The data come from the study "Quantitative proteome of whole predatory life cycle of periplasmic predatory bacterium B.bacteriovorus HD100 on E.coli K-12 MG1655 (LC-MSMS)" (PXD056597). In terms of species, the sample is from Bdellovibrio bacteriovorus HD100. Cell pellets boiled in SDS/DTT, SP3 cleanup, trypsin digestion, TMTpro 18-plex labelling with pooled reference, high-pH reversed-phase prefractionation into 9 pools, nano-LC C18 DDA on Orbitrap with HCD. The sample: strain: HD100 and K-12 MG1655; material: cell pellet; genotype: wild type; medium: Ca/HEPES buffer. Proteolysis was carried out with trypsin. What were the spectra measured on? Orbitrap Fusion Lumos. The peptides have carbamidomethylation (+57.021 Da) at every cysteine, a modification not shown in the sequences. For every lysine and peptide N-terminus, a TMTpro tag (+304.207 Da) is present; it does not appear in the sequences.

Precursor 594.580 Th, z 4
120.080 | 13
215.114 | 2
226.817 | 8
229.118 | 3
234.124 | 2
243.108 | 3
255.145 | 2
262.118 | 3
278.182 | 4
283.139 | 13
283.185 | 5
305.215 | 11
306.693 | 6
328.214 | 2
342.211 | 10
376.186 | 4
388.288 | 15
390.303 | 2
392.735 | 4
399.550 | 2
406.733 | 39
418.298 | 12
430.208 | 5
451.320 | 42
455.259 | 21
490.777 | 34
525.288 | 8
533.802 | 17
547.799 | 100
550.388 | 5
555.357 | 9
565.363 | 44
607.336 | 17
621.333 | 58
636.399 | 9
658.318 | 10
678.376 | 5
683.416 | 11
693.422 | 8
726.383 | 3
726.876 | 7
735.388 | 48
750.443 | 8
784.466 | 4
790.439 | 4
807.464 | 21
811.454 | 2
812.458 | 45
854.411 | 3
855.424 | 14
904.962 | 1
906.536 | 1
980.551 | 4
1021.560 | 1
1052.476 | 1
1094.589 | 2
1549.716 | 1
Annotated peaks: 547.799 is b8++, 621.333 is b9++, 735.388 is b11++, 812.458 is b5, 565.363 is y2, 451.320 is y1, 406.733 is b5++, 490.777 is b7++, 807.464 is y6, 455.259 is b6++, 120.080 is immonium F, 283.139 is internal PAN, 418.298 is b1, 305.215 is cleaved tag, 683.416 is b4, 342.211 is b4++, 658.318 is internal PANFLD, 636.399 is y3, 555.357 is b2, 693.422 is y4, 750.443 is y5, 726.876 is b11-NH3++, 306.693 is b3++, 283.185 is y2++, 430.208 is internal PANF, 980.551 is b7, 784.466 is a5, 278.182 is b2++, 790.439 is y6-NH3, 376.186 is internal FLD, 243.108 is internal GAN, 262.118 is internal NF, 229.118 is internal LD, 726.383 is b11-H2O++, 1094.589 is b8, 234.124 is internal NF-CO, 390.303 is a1, 1021.560 is y8, 906.536 is y7
What it could be:
1) LHGAEPANFLDVGGGANK (confidence 99%)
Modifications: only the fixed ones | Elemental formula: C93[13C]14H169N25[15N]4O31 | Explained intensity: 85% | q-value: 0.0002 | From protein: Succinate--CoA ligase [ADP-forming] subunit beta (sucC, Q6MGW1) | Precursor neutral mass: 2374.291 Da | Order not fixed by the main ion series: none